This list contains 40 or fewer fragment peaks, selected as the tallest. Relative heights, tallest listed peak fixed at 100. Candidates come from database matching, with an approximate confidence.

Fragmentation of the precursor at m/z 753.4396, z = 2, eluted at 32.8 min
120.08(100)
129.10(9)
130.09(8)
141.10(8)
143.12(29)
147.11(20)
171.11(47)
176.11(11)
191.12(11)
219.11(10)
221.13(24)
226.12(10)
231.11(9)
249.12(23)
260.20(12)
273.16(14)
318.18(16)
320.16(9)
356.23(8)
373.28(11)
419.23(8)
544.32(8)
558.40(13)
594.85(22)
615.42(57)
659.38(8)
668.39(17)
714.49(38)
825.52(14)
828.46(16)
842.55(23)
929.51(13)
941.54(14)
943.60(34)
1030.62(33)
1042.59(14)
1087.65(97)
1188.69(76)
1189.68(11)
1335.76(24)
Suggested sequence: VAFTGSTQVGK[Carbamidomethyl]LIK
Reliability: 0.90
Could also be: none found
PTMs: carbamidomethylation on K11 | Molecular formula: C68H116N18O20 | Share of listed intensity explained: 88% | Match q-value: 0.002 | Taxon: Mus musculus | Order not fixed by the main ion series: V1-A2
Fragment annotation: 120.08 [Imm-F]; 129.10 [y1-H2O]; 130.09 [y1-NH3]; 143.12 [a2]; 147.11 [y1]; 171.11 [b2]; 191.12 [int. AF-CO]; 219.11 [int. AF]; 221.13 [int. FT-CO]; 231.11 [int. FT-H2O]; 249.12 [int. FT]; 260.20 [y2]; 318.18 [b3]; 320.16 [int. AFT]; 356.23 [int. GK[Carbamidomethyl]L]; 373.28 [y3]; 419.23 [b4]; 544.32 [y10^2]; 558.40 [y4]; 594.85 [y11^2]; 615.42 [y5]; 659.38 [y12-H2O^2]; 668.39 [y12^2]; 714.49 [y6]; 825.52 [y7-NH3]; 842.55 [y7]; 943.60 [y8]; 1030.62 [y9]; 1087.65 [y10]; 1188.69 [y11]; 1335.76 [y12]

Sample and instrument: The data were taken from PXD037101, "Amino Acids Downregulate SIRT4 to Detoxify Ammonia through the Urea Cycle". organism=Mus musculus. The study asks how amino acids regulate ammonia removal and shows that SIRT4 removes lysine carbamylation from ornithine transcarbamylase (OTC K307) to inactivate it. These two runs are carbamyl-lysine-enriched peptide analyses of mouse liver, used to screen for carbamylated proteins. Conditions of this sample: material: liver; extract: carbamyl-lysine peptide immunoenrichment. Protease for the digest: trypsin. Instrument and fragmentation method: Orbitrap Fusion Lumos, HCD.